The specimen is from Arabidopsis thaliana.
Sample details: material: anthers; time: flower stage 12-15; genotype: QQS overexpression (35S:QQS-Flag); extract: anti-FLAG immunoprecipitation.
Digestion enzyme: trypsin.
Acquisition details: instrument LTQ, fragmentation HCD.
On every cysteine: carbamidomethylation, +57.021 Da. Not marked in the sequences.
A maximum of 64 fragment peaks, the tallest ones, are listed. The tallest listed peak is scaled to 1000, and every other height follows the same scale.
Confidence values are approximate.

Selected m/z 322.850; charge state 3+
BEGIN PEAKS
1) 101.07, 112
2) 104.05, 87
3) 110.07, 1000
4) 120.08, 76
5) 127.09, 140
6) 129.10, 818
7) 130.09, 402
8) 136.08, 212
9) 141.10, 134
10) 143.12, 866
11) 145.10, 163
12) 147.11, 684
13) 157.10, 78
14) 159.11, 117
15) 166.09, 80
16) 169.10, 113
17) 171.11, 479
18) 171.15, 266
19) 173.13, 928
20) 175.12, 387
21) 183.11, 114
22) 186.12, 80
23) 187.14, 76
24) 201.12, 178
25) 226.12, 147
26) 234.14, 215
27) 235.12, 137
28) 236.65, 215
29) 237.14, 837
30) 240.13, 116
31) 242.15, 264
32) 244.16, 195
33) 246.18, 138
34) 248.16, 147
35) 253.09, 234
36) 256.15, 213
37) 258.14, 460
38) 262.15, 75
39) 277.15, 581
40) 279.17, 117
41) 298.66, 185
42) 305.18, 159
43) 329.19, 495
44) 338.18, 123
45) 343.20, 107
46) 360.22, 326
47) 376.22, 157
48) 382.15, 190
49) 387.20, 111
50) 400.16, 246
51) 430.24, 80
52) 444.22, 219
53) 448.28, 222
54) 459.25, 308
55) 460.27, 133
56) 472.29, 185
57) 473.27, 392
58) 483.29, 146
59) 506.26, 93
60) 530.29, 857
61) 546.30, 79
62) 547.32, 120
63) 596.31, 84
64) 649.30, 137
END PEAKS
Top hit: AVTVHPTNK
Certainty: good
Other candidates: n/a
Mods: none
Share of listed intensity explained: 31%
Cleavages seen: 4 of 8
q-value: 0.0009
Precursor neutral mass: 965.528 Da
Order not fixed by the main ion series: A1-V2, T3-V4, P6-N8
Peak annotations: y1 147.11, y4 459.25, y5 596.31, y5(2+) 298.66, b2 171.11, y1-H2O 129.10, y1-NH3 130.09, a2 143.12, a3 244.16, internal TVH 338.18, immonium H 110.07